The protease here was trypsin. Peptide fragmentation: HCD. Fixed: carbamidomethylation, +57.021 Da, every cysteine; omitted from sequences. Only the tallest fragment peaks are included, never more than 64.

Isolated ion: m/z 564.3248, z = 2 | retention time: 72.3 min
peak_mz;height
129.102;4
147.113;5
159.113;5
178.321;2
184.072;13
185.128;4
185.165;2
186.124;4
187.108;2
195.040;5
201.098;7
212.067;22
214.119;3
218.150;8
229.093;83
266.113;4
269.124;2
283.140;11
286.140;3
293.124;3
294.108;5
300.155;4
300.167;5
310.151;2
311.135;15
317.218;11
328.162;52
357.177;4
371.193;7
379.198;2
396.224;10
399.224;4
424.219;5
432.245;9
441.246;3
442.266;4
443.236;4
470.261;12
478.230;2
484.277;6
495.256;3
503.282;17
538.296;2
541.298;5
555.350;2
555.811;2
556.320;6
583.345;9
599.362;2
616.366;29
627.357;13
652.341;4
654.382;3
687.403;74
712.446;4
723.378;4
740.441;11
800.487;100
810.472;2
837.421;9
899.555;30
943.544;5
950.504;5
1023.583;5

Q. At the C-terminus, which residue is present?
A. K, lysine.

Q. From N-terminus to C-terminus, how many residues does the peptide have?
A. Length: 11 residues.

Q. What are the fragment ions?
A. 147.113: y1; 218.150: y2; 317.218: y3; 432.245: y4; 503.282: y5; 616.366: y6; 687.403: y7; 800.487: y8; 899.555: y9; 229.093: b2; 328.162: b3; 441.246: b4; 129.102: y1-H2O; 212.067: b2-NH3; 310.151: b3-H2O; 311.135: b3-NH3; 424.219: b4-NH3; 495.256: b5-NH3; 201.098: a2; 300.167: a3; 555.811: precursor-NH3++; 185.128: internal LA; 186.124: internal NV-CO; 214.119: internal NV; 286.140: internal ADV; 300.155: internal LAD; 357.177: internal ADVA; 371.193: internal ALAD; 399.224: internal LADV

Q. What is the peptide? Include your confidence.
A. NNVLALADVAK - 99%

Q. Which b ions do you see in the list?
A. b2, b3 and b4.

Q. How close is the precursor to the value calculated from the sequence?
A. The computed m/z is 564.3246; the error is therefore +0.4 ppm.

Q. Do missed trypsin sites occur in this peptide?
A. No, none.

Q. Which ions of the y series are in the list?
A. y1, y2, y3, y4, y5, y6, y7, y8 and y9.